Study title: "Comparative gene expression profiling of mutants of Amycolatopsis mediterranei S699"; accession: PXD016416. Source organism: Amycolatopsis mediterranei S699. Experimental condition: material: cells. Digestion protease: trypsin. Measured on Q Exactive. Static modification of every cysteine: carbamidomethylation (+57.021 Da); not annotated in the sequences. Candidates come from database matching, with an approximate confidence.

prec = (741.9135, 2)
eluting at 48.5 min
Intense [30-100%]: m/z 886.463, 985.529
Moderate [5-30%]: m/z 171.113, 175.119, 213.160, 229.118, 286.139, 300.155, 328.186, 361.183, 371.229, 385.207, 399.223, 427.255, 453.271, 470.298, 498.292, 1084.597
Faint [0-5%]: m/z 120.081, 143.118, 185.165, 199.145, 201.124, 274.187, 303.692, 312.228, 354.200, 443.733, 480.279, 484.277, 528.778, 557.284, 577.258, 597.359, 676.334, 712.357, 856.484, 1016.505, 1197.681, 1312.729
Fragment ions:
- y1, 175.119
- y3, 361.183
- y5, 577.258
- y8, 886.463
- y8^2, 443.733
- y9, 985.529
- y10, 1084.597
- y11, 1197.681
- b2, 171.113
- b3, 286.139
- b4, 399.223
- b5, 498.292
- b6, 597.359
- b5-18, 480.279
- a2, 143.118
- a4, 371.229
- a5, 470.298
- internal-LV-28, 185.165
- internal-VV, 199.145
- internal-VT, 201.124
- internal-LV, 213.160
- internal-DL, 229.118
- internal-ADL, 300.155
- internal-LVV, 312.228
- internal-DLV, 328.186
- internal-DLVV, 427.255
Assignment: VADLVVPLVTDADR (prob. 0.99)
Mods: none
Molecular formula: C65H111N17O22
Protein match: UDP-N-acetylglucosamine--N-acetylmuramyl-(pentapeptide) pyrophosphoryl-undecaprenol N-acetylglucosamine transferase (murG, A0A9R0P282)
Location: 331-344
Taxon: Amycolatopsis mediterranei